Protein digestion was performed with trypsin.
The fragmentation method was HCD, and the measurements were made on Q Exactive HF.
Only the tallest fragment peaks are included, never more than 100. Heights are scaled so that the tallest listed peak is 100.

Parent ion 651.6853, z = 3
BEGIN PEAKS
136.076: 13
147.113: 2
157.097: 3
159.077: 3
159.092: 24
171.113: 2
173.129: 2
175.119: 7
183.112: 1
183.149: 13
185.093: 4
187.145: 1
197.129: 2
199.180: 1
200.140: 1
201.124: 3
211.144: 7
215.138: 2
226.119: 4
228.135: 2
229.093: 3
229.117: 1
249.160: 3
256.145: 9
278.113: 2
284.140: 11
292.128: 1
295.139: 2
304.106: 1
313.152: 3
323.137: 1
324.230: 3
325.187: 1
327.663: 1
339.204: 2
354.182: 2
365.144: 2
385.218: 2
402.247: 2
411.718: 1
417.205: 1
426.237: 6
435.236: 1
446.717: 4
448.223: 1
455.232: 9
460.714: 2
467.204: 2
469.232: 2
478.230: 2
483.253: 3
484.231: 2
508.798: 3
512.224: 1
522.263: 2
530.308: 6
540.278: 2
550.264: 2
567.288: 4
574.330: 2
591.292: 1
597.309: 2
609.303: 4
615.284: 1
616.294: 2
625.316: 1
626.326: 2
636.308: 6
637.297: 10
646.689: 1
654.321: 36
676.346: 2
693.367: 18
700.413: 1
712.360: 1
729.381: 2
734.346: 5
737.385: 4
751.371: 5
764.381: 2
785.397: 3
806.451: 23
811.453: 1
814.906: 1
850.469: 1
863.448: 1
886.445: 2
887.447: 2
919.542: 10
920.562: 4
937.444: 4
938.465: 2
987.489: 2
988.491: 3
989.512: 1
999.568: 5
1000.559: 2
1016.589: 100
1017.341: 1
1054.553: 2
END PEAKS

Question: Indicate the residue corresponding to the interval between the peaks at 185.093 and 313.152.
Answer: It works out to 128.059, which fits glutamine (Q) (residue mass 128.059).

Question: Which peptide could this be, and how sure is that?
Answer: SPQLGGNPWPILYQNLR (secure)

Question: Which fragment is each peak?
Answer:
175.119: y(1)
402.247: y(3)
530.308: y(4)
693.367: y(5)
806.451: y(6)
919.542: y(7)
1016.589: y(8)
508.798: y(8)++
185.093: b(2)
313.152: b(3)
426.237: b(4)
483.253: b(5)
540.278: b(6)
654.321: b(7)
751.371: b(8)
937.444: b(9)
385.218: y(3)-NH3
676.346: y(5)-NH3
999.568: y(8)-NH3
295.139: b(3)-H2O
522.263: b(6)-H2O
636.308: b(7)-H2O
637.297: b(7)-NH3
734.346: b(8)-NH3
157.097: a(2)
626.326: a(7)
171.113: int. LG
183.149: int. PI-CO
200.140: int. NL-CO
211.144: int. PI
226.119: int. PQ
228.135: int. NL
229.093: int. GGN
256.145: int. PW-CO
284.140: int. PW
292.128: int. YQ
324.230: int. PIL
339.204: int. PQL
567.288: int. PQLGGN
136.076: imm Y
159.092: imm W

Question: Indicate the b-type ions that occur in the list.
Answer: b2, b3, b4, b5, b6, b7, b8 and b9.